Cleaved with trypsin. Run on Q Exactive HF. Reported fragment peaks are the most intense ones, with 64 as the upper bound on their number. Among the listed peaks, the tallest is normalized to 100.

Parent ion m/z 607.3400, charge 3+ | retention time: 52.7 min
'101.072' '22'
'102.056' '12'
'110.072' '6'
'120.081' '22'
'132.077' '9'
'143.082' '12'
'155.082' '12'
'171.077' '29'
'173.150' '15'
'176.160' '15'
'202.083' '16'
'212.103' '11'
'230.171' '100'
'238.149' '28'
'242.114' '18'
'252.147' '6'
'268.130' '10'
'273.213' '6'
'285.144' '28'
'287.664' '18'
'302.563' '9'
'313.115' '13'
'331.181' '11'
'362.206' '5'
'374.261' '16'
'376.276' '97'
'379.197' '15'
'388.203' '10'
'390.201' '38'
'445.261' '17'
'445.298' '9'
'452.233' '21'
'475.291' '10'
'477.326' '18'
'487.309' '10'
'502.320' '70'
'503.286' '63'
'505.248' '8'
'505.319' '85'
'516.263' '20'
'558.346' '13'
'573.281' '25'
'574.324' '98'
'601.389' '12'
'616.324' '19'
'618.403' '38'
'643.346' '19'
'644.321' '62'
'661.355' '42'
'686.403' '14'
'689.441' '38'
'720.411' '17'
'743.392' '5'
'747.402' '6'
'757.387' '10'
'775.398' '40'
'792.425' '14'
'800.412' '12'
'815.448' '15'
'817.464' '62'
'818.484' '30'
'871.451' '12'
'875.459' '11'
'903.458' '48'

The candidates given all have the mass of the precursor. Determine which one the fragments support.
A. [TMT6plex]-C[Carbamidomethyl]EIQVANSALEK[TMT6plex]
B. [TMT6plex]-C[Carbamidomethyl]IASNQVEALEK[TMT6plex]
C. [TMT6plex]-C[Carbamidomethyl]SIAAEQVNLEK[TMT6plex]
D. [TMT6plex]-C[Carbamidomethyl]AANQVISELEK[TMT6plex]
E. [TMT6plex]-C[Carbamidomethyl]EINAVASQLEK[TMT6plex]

B. Number of matched b and y ions: 5 for A, 11 for B, 5 for C, 4 for D and 4 for E.

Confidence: high
Peak assignments:
ion	m/z
y1	376.28
y2	505.32
y3	618.40
y4	689.44
y5	818.48
b1	390.20
b2	503.29
b3	574.32
b4	661.36
b5	775.40
b6	903.46
y2-H2O	487.31
b4-H2O	643.35
b5-H2O	757.39
a1	362.21
a2	475.29
a5	747.40
a6	875.46
int(SN)	202.08
immonium Q	101.07
immonium E	102.06
tag ion	230.17